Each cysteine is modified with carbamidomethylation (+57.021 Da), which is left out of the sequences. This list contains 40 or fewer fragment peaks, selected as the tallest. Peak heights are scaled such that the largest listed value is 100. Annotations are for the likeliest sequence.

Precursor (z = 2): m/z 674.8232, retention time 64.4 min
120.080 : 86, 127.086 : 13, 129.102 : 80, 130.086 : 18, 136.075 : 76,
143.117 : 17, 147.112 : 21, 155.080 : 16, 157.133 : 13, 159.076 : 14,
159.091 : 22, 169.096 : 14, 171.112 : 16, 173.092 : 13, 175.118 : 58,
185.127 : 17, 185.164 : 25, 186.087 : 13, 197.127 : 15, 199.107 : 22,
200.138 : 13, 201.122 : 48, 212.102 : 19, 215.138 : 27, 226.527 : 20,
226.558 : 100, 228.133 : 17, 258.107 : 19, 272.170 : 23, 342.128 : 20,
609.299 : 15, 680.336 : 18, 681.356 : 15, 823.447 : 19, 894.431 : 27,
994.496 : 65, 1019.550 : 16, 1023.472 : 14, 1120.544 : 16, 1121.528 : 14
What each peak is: 120.080: immonium F, 175.118: y1, 201.122: a2, 894.431: y8, 342.128: internal-PED, 680.336: y6, 609.299: y5, 1023.472: y9
Peptide call: DIPEDVAFAESR
Probability: 0.99
Calculated mass: 1347.6307 Da | Error: +0.9 ppm | Bond coverage: 5 of 11 | Measured neutral mass: 1347.632 Da | Order not fixed by the main ion series: D1-P3, D5-V6, F8-S11

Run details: Sample details: material: tomb wall material. Protease for the digest: trypsin. Note that the instrument was Orbitrap Exploris 480.